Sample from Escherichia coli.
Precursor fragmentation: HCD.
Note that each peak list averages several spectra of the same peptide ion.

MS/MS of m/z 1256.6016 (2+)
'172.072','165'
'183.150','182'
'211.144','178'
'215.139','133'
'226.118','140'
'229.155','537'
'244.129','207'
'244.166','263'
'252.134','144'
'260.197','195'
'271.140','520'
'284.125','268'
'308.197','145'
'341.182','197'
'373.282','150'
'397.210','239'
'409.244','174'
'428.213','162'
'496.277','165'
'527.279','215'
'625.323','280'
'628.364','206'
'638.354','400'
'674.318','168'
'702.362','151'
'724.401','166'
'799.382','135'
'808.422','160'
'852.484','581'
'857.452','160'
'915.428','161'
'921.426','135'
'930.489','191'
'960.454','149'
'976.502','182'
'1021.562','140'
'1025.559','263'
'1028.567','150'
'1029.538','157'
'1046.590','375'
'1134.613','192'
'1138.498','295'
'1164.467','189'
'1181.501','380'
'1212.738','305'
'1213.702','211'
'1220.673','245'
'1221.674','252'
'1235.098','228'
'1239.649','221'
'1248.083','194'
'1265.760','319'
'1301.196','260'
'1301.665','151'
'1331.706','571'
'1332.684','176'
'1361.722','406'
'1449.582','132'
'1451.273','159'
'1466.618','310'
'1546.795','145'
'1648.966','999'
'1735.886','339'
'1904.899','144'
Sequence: (+43.01)-NIVDGNHQMEPGMPESFNVLLK
Match confidence: fairly high, 90%
Chemical formula: C108H170N30O35S2
Calculated mass: 2511.1886 Da
Intensity explained: 23%
Bonds covered: 6 of 21
Source protein: DNA-directed RNA polymerase subunit beta (rpoB, P0A8V2)
Residues: 1307-1328
Organism: Escherichia coli
Ion assignments:
'172.072','165' (n/a)
'183.150','182' (n/a)
'211.144','178' (n/a)
'215.139','133' (n/a)
'226.118','140' (n/a)
'229.155','537' (n/a)
'244.129','207' (n/a)
'244.166','263' (n/a)
'252.134','144' (n/a)
'260.197','195' (y2)
'271.140','520' (b2)
'284.125','268' (EPG internal)
'308.197','145' (n/a)
'341.182','197' (n/a)
'373.282','150' (y3)
'397.210','239' (n/a)
'409.244','174' (n/a)
'428.213','162' (n/a)
'496.277','165' (n/a)
'527.279','215' (n/a)
'625.323','280' (n/a)
'628.364','206' (n/a)
'638.354','400' (n/a)
'674.318','168' (PESFNV internal)
'702.362','151' (n/a)
'724.401','166' (n/a)
'799.382','135' (n/a)
'808.422','160' (n/a)
'852.484','581' (n/a)
'857.452','160' (n/a)
'915.428','161' (n/a)
'921.426','135' (b8)
'930.489','191' (n/a)
'960.454','149' (n/a)
'976.502','182' (n/a)
'1021.562','140' (n/a)
'1025.559','263' (n/a)
'1028.567','150' (n/a)
'1029.538','157' (n/a)
'1046.590','375' (y9)
'1134.613','192' (n/a)
'1138.498','295' (n/a)
'1164.467','189' (b10-NH3)
'1181.501','380' (b10)
'1212.738','305' (n/a)
'1213.702','211' (n/a)
'1220.673','245' (n/a)
'1221.674','252' (n/a)
'1235.098','228' (n/a)
'1239.649','221' (n/a)
'1248.083','194' (prec-NH3^2)
'1265.760','319' (n/a)
'1301.196','260' (n/a)
'1301.665','151' (n/a)
'1331.706','571' (y12)
'1332.684','176' (n/a)
'1361.722','406' (n/a)
'1449.582','132' (b13-NH3)
'1451.273','159' (n/a)
'1466.618','310' (b13)
'1546.795','145' (n/a)
'1648.966','999' (n/a)
'1735.886','339' (n/a)
'1904.899','144' (n/a)